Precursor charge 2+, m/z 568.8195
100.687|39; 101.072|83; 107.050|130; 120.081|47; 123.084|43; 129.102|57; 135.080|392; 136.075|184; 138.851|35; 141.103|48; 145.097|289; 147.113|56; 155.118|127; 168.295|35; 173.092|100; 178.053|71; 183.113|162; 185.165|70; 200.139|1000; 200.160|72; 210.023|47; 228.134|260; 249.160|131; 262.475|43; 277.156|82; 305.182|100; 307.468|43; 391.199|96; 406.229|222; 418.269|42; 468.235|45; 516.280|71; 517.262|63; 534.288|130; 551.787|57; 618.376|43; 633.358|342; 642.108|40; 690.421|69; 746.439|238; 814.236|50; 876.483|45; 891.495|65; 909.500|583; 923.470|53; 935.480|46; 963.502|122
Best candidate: NIYIVQTGTK
Confidence: secure, 99%
Mods: none | Monoisotopic mass: 1135.6237 Da | Precursor error: +0.6 ppm | Bonds covered: 7 of 9
Peak labels: y1 = 147.113, y3 = 305.182, y4 = 406.229, y5 = 534.288, y6 = 633.358, y7 = 746.439, y8 = 909.500, b2 = 228.134, b3 = 391.199, y1-H2O = 129.102, y5-H2O = 516.280, y5-NH3 = 517.262, y8-H2O = 891.495, a2 = 200.139, IY-CO internal = 249.160, IY internal = 277.156, Q immonium = 101.072, Y immonium = 136.075

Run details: The digesting enzyme was trypsin. Instrument used: Q Exactive. Fragmentation used: HCD.